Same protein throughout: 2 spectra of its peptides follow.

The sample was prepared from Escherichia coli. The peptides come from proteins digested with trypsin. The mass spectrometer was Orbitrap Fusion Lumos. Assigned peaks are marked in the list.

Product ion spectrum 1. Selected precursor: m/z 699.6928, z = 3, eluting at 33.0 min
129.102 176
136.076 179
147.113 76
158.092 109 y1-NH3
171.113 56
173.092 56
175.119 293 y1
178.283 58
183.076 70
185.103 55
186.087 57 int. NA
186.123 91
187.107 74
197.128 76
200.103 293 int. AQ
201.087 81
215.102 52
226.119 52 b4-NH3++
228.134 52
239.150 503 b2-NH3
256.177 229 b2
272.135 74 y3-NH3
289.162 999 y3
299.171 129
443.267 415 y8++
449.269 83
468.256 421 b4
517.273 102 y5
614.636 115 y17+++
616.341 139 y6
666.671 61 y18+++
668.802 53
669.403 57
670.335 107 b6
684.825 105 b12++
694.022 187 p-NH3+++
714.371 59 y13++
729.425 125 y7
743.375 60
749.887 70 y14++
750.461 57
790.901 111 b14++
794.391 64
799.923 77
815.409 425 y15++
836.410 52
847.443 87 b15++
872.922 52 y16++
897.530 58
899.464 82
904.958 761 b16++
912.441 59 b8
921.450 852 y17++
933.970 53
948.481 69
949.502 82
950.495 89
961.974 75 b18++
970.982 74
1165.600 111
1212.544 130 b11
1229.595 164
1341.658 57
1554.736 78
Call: VRPDMAQNNADRLVIDGGR
Est. probability: 0.99

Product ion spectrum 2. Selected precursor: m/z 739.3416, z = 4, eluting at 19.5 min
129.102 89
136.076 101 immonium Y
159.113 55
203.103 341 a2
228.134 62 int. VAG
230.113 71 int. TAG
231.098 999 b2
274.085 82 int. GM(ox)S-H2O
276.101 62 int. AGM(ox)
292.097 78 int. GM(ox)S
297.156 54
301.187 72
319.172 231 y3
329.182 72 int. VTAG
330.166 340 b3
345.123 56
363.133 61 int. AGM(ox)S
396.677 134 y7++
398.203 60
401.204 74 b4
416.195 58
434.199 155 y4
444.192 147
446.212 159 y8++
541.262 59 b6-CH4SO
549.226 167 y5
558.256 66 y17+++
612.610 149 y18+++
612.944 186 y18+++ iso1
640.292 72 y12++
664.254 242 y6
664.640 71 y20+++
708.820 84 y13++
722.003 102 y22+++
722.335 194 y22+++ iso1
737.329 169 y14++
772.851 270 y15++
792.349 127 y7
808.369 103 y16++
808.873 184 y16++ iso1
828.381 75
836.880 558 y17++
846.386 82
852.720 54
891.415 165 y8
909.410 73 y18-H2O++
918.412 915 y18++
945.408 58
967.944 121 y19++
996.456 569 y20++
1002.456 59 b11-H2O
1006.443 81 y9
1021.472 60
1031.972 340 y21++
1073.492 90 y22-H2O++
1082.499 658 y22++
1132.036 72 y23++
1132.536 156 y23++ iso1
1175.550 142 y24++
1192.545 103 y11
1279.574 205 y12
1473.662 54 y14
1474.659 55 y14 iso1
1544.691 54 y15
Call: TEVAGM(ox)SVTAGVYGAAGHSSVDVKDDDGSR
Est. probability: 0.99

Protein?
Antigen 43 (flu, P39180).

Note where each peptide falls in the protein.
VRPDMAQNNADRLVIDGGR (615-633), TEVAGMSVTAGVYGAAGHSSVDVKDDDGSR (785-814).

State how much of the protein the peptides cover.
They cover 49 of 1039 residues (5%).